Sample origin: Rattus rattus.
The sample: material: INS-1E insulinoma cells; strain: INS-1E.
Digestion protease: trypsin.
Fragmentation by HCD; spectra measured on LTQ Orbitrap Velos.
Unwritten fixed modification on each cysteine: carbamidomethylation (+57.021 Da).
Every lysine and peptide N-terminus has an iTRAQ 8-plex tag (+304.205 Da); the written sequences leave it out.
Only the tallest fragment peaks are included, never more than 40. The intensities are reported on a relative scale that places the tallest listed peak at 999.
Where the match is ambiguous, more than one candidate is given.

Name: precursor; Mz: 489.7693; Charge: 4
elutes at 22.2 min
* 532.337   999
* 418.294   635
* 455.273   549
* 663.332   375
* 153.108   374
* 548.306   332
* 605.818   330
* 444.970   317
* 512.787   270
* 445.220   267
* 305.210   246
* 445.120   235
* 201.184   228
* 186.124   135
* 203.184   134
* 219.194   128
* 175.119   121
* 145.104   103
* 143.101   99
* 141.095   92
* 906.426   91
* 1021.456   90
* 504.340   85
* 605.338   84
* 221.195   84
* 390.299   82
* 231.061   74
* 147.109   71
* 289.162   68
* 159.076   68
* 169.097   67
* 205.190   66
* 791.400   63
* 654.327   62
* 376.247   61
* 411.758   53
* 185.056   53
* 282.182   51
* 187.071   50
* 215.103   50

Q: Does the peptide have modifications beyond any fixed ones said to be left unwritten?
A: The answer is no.

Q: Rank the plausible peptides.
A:
1. LNVDDADSTKNR (99%)

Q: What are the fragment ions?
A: b2 532.34, b1 418.29, y5++ 455.27, y9++ 663.33, y7++ 548.31, y8++ 605.82, y6++ 512.79, cleaved tag 305.21, y1 175.12, a2 504.34, a1 390.30, internal DD 231.06, y2 289.16, internal DA-CO 159.08, y9-H2O++ 654.33, y4++ 411.76, internal DA 187.07, internal VD 215.10

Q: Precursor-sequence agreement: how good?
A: Error in ppm: -2.7 (calculated m/z 489.7706).

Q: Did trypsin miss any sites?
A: After K10; 1 in total.

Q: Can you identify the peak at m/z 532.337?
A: m/z 532.337 is labelled b2, which refers to the first 2 residues (LN), charge 1+.